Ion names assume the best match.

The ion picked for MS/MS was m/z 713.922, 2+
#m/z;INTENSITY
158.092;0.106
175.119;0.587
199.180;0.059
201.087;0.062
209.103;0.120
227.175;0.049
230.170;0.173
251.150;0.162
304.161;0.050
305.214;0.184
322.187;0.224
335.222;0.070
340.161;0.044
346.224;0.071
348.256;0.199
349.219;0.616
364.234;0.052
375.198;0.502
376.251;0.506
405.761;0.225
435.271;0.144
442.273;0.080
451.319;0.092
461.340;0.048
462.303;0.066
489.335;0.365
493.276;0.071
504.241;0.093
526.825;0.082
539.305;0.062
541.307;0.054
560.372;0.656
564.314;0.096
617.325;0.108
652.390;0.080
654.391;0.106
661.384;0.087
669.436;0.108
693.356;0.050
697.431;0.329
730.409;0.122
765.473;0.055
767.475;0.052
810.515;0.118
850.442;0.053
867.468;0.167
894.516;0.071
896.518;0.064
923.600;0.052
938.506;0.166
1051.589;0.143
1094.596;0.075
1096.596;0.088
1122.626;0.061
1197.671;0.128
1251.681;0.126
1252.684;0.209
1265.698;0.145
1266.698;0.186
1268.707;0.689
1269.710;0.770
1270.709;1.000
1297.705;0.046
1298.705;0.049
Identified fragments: y1 175.119; y2 304.161; y3 375.198; y4 504.241; y5 617.325; y6 730.409; y7 867.468; y8 938.506; y9 1051.589; b1 376.251; b2 489.335; b3 560.372; b4 697.431; b5 810.515; b5++ 405.761; b6 923.600; b6++ 462.303; b7++ 526.825; y1-NH3 158.092; y7-NH3 850.442; a1 348.256; a2 461.340; a4 669.436; int. LL-CO 199.180; int. EA 201.087; int. AH 209.103; int. LL 227.175; int. HL 251.150; int. LAH 322.187; int. HLL 364.234; int. LAHL 435.271; int. HLLE 493.276; intact tag 305.214
Putative IDs:
1) [+304.2071]-ALAHLLEAER | 99%
Mods: a TMTpro tag on the N-terminus; Share of listed intensity explained: 52%; Bond coverage: 9 of 9; From protein: ProSAAS (Pcsk1n, Q9QXU9); Order taken from the database: none

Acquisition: Origin (species): Rattus norvegicus. Conditions of this sample: material: whole brain. Protein cleavage by trypsin. Setup: Orbitrap Fusion, HCD.